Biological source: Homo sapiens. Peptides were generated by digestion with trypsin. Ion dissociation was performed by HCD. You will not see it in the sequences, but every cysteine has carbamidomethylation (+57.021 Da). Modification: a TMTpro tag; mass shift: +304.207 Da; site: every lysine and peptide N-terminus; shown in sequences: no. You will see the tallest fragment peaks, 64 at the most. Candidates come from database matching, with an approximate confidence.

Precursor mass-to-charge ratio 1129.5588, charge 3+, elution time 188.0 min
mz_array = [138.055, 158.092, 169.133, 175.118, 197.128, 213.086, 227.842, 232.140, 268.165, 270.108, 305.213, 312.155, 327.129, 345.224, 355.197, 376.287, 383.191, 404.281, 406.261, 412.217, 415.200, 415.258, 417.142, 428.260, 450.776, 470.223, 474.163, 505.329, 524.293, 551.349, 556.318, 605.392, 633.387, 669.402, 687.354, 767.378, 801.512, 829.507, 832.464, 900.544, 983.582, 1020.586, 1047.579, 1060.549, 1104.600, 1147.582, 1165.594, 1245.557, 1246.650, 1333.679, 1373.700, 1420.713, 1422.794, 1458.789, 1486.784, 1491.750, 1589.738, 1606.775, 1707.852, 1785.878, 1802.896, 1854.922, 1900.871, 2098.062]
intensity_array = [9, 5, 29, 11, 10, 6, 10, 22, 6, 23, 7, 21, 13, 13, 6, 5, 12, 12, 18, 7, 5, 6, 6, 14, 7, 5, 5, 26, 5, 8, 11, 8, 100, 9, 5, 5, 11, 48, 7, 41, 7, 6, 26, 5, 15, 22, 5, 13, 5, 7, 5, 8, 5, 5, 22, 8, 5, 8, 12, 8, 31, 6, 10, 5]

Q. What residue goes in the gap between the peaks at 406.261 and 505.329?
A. It works out to 99.068, which fits valine (V) (residue mass 99.068).

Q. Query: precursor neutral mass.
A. In daltons, 3385.655, from (m/z − 1.00728) × 3.

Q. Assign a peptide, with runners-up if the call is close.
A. {"TVQPVAM(+15.99)GPDGLPVDASSVSNNYIQT(+79.97)LGR": 0.99}

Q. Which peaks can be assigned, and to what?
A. y1 (175.12), y2 (232.14), y3 (345.22), y6 (767.38), y10 (1245.56), y14 (1589.74), y17 (1900.87), b1 (406.26), b2 (505.33), b3 (633.39), b5 (829.51), b6 (900.54), b7 (1047.58), b8 (1104.60), b11 (1373.70), b12 (1486.78), y1-NH3 (158.09), y4-H3PO4 (428.26), y5-H3PO4 (556.32), y6-H3PO4 (669.40), y7-H3PO4 (832.46), y9-H3PO4 (1060.55), y10-H3PO4 (1147.58), y11-H3PO4 (1246.65), y12-H3PO4 (1333.68), y13-H3PO4 (1420.71), y14-H3PO4 (1491.75), y15-H3PO4 (1606.78), y17-H3PO4 (1802.90), b7-CH4SO (983.58), b12-CH4SO (1422.79), a3 (605.39), a5 (801.51), a12 (1458.79), int PV-CO (169.13), int PV (197.13), int PD (213.09), int PVA (268.17), int GPD (270.11), int PVD (312.16), int GPDG (327.13), int PDGL (383.19), int PVAM(+15.99) (415.20), int M(+15.99)GPD (417.14), int PVDAS (470.22), intact tag (305.21)

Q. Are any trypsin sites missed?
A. Zero.

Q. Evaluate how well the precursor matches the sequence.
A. Expected m/z 1129.5589; deviation -0.1 ppm.